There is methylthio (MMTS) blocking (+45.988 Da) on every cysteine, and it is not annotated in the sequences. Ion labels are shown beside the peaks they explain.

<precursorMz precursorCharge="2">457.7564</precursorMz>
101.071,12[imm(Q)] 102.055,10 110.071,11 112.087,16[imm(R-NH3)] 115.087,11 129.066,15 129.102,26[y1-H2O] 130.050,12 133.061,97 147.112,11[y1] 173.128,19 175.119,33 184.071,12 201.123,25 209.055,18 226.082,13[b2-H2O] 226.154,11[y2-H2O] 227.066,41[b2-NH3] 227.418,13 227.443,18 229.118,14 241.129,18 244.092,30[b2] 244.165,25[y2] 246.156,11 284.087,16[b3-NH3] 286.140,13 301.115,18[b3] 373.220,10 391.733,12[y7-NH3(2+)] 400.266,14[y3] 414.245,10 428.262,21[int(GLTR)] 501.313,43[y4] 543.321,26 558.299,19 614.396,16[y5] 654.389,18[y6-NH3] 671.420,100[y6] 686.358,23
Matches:
1. DQGLTRPK (prob. 0.99)
Modifications: none; Molecular formula: C38H67N13O13; Theoretical neutral mass: 913.4981 Da; Precursor error: +0.1 ppm; Share of listed intensity explained: 50%; Bonds covered: 6 of 7; Source protein: U3 small nucleolar RNA-associated protein 25 homolog (UTP25, Q68CQ4); Location: 347-354; Species: Homo sapiens; Stretches of unproven order: D1-Q2

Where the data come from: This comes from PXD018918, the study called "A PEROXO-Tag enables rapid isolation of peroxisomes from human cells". The analysed material came from Homo sapiens. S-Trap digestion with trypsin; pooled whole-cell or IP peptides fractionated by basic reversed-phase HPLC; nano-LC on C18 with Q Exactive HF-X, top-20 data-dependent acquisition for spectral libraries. Conditions of this sample: strain: HEK293T; material: whole-cell lysate; extract: none (whole-cell digest); pool: Control-PEROXO and HA-PEROXO cells combined, high pH fractionated. Peptides were produced with trypsin as the protease. Instrument for these spectra: Q Exactive HF-X.